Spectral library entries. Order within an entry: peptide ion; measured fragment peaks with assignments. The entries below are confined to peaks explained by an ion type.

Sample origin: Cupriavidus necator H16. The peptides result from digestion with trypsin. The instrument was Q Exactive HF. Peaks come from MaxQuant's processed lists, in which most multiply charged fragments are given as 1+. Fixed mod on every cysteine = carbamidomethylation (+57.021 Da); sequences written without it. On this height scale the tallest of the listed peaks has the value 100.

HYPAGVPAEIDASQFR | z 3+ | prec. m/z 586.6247
101.0713, 14 = immonium Q; 102.0553, 20 = immonium E; 110.0716, 42 = immonium H;
120.0816, 28 = immonium F; 136.0747, 7 = immonium Y; 141.1025, 66 = int PA-28;
158.0922, 16 = y1-17; 169.0972, 99 = int PA; 175.1194, 32 = y1;
187.0718, 7 = int DA; 197.1282, 12 = int VP; 201.0854, 9 = int AE;
201.1227, 11 = int ID-28; 226.1189, 15 = int PAG; 229.1176, 13 = int ID;
273.1348, 64 = a2; 298.1400, 65 = int PAE; 301.1291, 100 = b2;
322.1862, 12 = y2; 325.1863, 15 = int PAGV; 450.2452, 8 = y3;
526.2416, 33 = b5; 537.2796, 21 = y4; 597.3132, 16 = a6;
608.3163, 63 = y5; 625.3107, 89 = b6; 723.3404, 93 = y6;
836.4208, 32 = y7; 922.4424, 10 = b9; 965.4705, 25 = y8;
1036.4987, 14 = y9
P(correct): 99%

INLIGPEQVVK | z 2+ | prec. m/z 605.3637
101.0716, 5 = immonium Q; 129.1020, 13 = y1-18; 130.0863, 10 = y1-17;
147.1127, 11 = y1; 199.1083, 4 = int PE-28; 200.1393, 18 = a2;
211.1074, 14 = b2-17; 227.1038, 4 = int PE; 228.1345, 100 = b2;
258.1083, 4 = int EQ; 284.1236, 4 = int GPE; 341.2186, 25 = b3;
355.1588, 6 = int PEQ; 412.1833, 7 = int GPEQ; 473.3076, 6 = y4;
699.4108, 6 = y6; 756.4225, 42 = y7; 869.5045, 6 = y8;
982.6025, 5 = y9
P(correct): 99%